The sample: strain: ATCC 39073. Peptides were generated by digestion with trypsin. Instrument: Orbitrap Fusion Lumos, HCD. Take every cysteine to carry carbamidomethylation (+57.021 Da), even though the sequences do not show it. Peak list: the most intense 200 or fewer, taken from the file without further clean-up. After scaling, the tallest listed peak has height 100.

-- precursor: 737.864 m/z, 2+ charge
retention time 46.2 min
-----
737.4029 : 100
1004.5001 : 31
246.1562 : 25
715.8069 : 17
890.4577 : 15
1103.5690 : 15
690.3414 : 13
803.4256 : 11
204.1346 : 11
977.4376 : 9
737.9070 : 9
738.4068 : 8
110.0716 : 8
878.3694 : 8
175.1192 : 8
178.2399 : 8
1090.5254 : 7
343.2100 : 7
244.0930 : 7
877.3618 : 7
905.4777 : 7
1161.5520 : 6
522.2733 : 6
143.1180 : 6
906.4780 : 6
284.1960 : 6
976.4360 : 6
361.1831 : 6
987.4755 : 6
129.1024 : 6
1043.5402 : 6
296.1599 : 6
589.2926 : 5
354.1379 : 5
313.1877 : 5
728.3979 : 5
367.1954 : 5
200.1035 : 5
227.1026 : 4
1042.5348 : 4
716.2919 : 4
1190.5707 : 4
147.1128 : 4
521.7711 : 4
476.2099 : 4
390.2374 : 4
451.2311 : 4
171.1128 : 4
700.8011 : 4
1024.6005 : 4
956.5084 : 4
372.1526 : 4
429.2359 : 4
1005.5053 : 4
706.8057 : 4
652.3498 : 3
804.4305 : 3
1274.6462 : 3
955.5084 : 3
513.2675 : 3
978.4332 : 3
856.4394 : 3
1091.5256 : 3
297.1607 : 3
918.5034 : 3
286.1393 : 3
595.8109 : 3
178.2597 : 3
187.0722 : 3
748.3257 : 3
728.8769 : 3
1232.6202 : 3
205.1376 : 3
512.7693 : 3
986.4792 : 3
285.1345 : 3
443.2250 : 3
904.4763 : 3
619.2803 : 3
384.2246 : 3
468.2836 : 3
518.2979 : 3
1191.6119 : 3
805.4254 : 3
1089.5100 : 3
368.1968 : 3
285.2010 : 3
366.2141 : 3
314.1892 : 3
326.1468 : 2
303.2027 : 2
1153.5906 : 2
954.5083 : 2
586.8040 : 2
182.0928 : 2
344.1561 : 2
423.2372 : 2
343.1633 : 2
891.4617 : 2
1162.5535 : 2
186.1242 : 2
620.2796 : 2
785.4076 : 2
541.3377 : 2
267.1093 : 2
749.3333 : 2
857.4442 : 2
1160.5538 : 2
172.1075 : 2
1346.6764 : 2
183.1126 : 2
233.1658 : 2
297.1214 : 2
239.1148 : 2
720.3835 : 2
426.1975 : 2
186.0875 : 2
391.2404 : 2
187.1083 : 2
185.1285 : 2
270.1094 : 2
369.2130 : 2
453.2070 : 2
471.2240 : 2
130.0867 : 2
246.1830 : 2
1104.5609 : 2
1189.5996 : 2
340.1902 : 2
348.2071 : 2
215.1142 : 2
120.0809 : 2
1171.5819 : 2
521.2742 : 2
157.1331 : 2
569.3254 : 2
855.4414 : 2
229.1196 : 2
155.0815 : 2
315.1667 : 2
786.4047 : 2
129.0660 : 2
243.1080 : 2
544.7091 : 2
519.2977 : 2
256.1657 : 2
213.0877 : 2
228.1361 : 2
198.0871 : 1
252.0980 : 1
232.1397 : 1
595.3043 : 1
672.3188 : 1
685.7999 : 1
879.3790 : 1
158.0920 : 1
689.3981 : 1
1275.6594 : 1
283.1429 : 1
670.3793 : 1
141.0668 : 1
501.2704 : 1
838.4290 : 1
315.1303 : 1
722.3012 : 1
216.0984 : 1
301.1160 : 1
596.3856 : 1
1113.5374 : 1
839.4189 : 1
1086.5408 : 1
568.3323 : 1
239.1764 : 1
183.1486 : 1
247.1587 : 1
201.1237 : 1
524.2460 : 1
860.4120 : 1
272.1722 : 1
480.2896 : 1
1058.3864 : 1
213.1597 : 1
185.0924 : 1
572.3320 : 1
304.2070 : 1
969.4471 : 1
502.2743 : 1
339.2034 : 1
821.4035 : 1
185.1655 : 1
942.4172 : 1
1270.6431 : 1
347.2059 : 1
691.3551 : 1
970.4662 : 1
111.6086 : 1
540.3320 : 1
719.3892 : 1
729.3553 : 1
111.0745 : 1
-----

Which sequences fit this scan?
  GAGGEVNSLTLDDAR (high)

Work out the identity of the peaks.
b2 (129.07); a3 (158.09); y1 (175.12); b3 (186.09); a4 (215.11); b4 (243.11); int(GGE) (244.09); y2 (246.16); y2 M+1 (247.16); int(GEV) (286.14); int(AGGE) (315.13); int(NSL) (315.17); int(EVN) (343.16); y3-17 (344.16); b5-18 (354.14); y3 (361.18); b5 (372.15); a6 (443.23); b6-18 (453.21); b6 (471.22); y4 (476.21); y5 (589.29); y6 (690.34); y7-18 (785.41); y7-18 M+1 (786.40); y7 (803.43); y7 M+1 (804.43); y8 (890.46); y8 M+1 (891.46); y9-17 (987.48); y9 (1004.50); y9 M+1 (1005.51); y10-17 (1086.54); y10 (1103.57); y11 (1232.62)
Apparently also in the isolation window: GIIFHTDAVQSVGK/2 at m/z 736.40, with y1 (147.11); b2 (171.11); y2 (204.13); b3 (284.20); y3 (303.20); y4 (390.24); b8 (855.44); y9 (904.48); b9 (954.51)